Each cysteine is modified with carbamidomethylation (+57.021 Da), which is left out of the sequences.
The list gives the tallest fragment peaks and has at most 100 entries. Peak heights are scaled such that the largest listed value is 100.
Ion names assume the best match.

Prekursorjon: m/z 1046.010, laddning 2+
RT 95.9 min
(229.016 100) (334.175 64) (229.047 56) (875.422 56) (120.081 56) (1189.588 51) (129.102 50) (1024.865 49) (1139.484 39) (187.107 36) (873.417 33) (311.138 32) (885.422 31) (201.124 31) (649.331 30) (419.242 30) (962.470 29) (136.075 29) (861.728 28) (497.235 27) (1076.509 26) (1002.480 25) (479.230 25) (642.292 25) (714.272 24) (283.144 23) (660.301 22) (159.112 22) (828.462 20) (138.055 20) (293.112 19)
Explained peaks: 649.331 y6 | 875.422 y8 +PE | 962.470 y9 +S | 1076.509 y10 +N | 1189.588 y11 +L | 1002.480 y17^2 | 187.107 b2 +SV | 334.175 b3 +F | 497.235 b4 +Y | 660.301 b5 +Y | 479.230 b4-H2O | 642.292 b5-H2O | 159.112 a2 | 201.124 SL internal | 283.144 FY-CO internal | 293.112 YE internal | 311.138 FY internal | 120.081 imm. F | 136.075 imm. Y
Possible identities: {"SVFYYEILNSPEKACSLA": "99%"}
PTMs: only the fixed ones; Calculated monoisotopic mass: 2090.0030 Da; Bond coverage: 10 of 17; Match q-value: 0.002; Precursor neutral mass: 2090.005 Da; Order taken from the database: E6-I7, P11-E12, K13-A18

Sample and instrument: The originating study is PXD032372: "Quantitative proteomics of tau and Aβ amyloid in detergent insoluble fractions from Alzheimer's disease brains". The biological material was derived from Homo sapiens. Conditions of this sample: material: frontal cortex; clinical group: Alzheimer's disease. Enzymatic digestion was performed using Lys-N. Data were collected with HCD fragmentation on Orbitrap Eclipse.